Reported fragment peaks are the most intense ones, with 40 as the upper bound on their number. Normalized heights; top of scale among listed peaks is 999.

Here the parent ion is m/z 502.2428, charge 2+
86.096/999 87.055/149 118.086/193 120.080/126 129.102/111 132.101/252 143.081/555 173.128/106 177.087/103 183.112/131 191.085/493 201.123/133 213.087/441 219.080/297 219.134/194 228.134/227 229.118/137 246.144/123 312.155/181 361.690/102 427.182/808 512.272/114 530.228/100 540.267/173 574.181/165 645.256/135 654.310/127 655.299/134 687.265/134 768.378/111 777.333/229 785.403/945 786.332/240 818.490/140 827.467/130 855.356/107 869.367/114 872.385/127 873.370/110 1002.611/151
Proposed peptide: SMPDVDLNL
Confidence in the match: 99%
Alternatives: nothing close
Modified residues: none; Molecular formula: C42H70N10O16S; Error: +1.8 ppm; Intensity explained: 63%; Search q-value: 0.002; Protein match: Neuroblast differentiation-associated protein AHNAK (AHNAK, Q09666); Protein's organism: Homo sapiens; Precursor neutral mass: 1002.471 Da; Order not fixed by the main ion series: S1-M2, P3-V5
Assigned peaks: 86.096 [imm L/I]; 87.055 [imm N]; 132.101 [y1]; 191.085 [a2]; 213.087 [int PD]; 219.080 [b2]; 228.134 [y2-H2O]; 229.118 [y2-NH3]; 246.144 [y2]; 312.155 [int PDV]; 427.182 [int PDVD]; 530.228 [b5]; 540.267 [int PDVDL]; 645.256 [b6]; 654.310 [int PDVDLN]; 768.378 [y7-NH3]; 785.403 [y7]; 855.356 [b8-NH3]; 872.385 [b8]

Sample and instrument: The sample comes from Homo sapiens. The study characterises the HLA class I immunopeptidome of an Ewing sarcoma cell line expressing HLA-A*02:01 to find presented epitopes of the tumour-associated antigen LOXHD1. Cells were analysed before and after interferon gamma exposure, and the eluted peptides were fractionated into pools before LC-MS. Sample conditions: run type: fraction series; strain: SK-N-MC expressing HLA-A*02:01; material: cells; health: Ewing sarcoma; treatment: untreated; extract: HLA class I peptides (bb7.2 immunoprecipitation); fraction: 4. The spectra come from peptides that were not subjected to protease digestion. Tandem mass spectra were obtained on Orbitrap Fusion.